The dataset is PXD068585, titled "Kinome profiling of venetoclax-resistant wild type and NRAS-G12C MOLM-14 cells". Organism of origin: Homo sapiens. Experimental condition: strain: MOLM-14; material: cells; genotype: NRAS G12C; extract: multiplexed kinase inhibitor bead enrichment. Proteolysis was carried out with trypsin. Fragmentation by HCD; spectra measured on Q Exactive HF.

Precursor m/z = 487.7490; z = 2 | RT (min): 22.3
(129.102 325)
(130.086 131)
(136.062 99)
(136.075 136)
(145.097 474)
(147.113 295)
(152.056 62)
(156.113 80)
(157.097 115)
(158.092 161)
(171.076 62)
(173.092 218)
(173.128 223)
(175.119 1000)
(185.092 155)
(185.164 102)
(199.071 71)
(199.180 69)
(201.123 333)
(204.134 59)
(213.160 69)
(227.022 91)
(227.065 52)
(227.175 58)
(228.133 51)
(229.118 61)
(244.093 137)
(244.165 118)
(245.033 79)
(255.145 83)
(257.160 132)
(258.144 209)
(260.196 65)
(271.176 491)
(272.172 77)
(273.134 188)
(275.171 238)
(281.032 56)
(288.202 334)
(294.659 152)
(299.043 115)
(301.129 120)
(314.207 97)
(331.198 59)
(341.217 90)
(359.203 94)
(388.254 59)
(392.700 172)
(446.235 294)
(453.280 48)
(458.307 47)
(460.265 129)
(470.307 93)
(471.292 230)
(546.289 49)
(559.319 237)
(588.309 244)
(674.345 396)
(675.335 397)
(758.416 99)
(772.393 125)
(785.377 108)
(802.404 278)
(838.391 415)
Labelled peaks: 175.119 [y1], 272.172 [y2], 359.203 [y3], 446.235 [y4], 559.319 [y5], 674.345 [y6], 802.404 [y7], 173.092 [b2], 158.092 [y1-NH3], 255.145 [y2-NH3], 785.377 [y7-NH3], 392.700 [y7-H2O++], 145.097 [a2]
Peptide: TAQDLSSPR (confident, 99%)
Modifications: none
Share of listed intensity explained: 33%
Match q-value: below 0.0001
Protein: Probable ATP-dependent RNA helicase DDX20 (DDX20, Q9UHI6)
Observed mass: 973.483 Da
Residues the ladder does not order: T1-A2